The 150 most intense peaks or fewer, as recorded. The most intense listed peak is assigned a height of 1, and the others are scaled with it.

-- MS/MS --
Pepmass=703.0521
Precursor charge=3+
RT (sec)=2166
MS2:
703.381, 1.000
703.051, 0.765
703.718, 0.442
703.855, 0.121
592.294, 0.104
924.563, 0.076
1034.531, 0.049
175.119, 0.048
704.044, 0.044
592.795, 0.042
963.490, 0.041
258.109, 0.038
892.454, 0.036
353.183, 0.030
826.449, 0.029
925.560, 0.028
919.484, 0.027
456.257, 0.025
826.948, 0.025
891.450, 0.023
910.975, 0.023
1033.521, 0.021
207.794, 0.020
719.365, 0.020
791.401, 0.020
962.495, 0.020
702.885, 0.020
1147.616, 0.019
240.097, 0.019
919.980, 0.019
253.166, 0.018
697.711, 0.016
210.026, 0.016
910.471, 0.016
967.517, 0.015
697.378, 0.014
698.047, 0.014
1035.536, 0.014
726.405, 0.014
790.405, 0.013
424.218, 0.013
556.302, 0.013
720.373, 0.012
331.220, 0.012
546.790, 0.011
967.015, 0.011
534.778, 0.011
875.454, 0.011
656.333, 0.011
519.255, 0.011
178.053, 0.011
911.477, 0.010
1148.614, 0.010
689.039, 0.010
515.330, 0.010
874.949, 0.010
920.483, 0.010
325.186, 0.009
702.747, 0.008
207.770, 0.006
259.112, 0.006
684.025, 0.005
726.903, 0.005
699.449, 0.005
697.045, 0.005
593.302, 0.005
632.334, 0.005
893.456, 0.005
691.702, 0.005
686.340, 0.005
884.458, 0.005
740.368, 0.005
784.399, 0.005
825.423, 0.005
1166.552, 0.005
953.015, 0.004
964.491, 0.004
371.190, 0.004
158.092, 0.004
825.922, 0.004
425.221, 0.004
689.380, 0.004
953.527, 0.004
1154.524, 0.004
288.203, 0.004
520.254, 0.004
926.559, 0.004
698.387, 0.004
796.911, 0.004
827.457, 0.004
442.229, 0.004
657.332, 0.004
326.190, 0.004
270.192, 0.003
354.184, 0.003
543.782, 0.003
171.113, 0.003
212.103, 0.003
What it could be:
1. LRADAEQAGRDPQALGVALR | 0.99
Mods: none; Monoisotopic mass: 2106.1294 Da; Mass error: +2.4 ppm; Share of listed intensity explained: 79%; Bonds covered: 13 of 19; From protein: Monooxygenase (RAM_07135, A0A9R0NSQ1); Location: 222-241; Measured neutral mass: 2106.134 Da
Assigned peaks: 175.119 is y(1), 288.203 is y(2), 515.330 is y(5), 699.449 is y(7), 924.563 is y(9), 726.405 is y(14)++, 826.449 is y(16)++, 919.484 is y(18)++, 270.192 is b(2), 456.257 is b(4), 656.333 is b(6), 784.399 is b(7), 534.778 is b(10)++, 592.294 is b(11)++, 740.368 is b(14)++, 796.911 is b(15)++, 825.423 is b(16)++, 874.949 is b(17)++, 910.471 is b(18)++, 967.015 is b(19)++, 158.092 is y(1)-NH3, 910.975 is y(18)-NH3++, 253.166 is b(2)-NH3, 1166.552 is b(11)-NH3, 697.045 is precursor-H2O+++, 697.378 is precursor-NH3+++, 703.051 is precursor+++, 171.113 is LG internal, 592.795 is b(11)++ isotope, 593.302 is b(11)++ 2nd isotope, 657.332 is b(6) isotope, 697.711 is precursor-NH3+++ isotope, 698.047 is precursor-NH3+++ 2nd isotope, 698.387 is precursor-NH3+++ 3rd isotope, 703.381 is precursor+++ isotope, 703.718 is precursor+++ 2nd isotope, 726.903 is y(14)++ isotope, 825.922 is b(16)++ isotope, 826.948 is y(16)++ isotope, 827.457 is y(16)++ 2nd isotope, 875.454 is b(17)++ isotope, 911.477 is y(18)-NH3++ isotope, 919.980 is y(18)++ isotope, 920.483 is y(18)++ 2nd isotope, 925.560 is y(9) isotope, 926.559 is y(9) 2nd isotope, 967.517 is b(19)++ isotope
Probable co-eluting peptide: EQIAATASISAADR (2+, m/z 702.36): 258.109 is b(2), 371.190 is b(3), 442.229 is b(4), 519.255 is y(5), 632.334 is y(6), 719.365 is y(7), 790.405 is y(8), 891.450 is y(9), 962.495 is y(10), 1033.521 is y(11)

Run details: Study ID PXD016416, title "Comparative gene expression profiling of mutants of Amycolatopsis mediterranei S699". The sample was sourced from Amycolatopsis mediterranei S699. Experimental condition: material: cells. Protein digestion was performed with trypsin. These spectra were measured on Q Exactive.